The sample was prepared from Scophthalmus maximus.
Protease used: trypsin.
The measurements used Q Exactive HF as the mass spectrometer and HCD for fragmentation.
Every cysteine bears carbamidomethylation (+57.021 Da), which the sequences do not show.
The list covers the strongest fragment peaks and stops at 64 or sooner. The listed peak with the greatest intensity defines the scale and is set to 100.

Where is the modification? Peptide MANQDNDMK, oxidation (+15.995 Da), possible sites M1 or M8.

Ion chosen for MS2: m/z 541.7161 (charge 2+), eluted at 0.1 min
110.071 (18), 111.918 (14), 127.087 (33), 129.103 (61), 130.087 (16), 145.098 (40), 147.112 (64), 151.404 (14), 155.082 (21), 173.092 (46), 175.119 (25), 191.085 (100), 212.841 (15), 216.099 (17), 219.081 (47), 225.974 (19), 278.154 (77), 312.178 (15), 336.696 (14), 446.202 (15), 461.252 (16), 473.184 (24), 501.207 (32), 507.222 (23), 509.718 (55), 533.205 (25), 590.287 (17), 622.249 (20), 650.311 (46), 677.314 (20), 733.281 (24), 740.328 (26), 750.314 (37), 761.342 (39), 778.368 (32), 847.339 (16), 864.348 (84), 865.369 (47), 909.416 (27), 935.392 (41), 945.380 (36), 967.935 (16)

The modified residue is M1: M[+15.9949]ANQDNDMK. What is seen for b2 at 219.081, y2 at 278.154 and y7 at 864.348 fits M1 and does not fit M8.

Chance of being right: 99%
Fragment ions: {"147.112": "y1", "278.154": "y2", "507.222": "y4", "622.249": "y5", "750.314": "y6", "864.348": "y7", "935.392": "y8", "219.081": "b2", "129.103": "y1-18", "130.087": "y1-17", "733.281": "y6-17", "847.339": "y7-17", "155.082": "b2-64", "191.085": "a2", "509.718": "p-64^2", "533.205": "p-17^2"}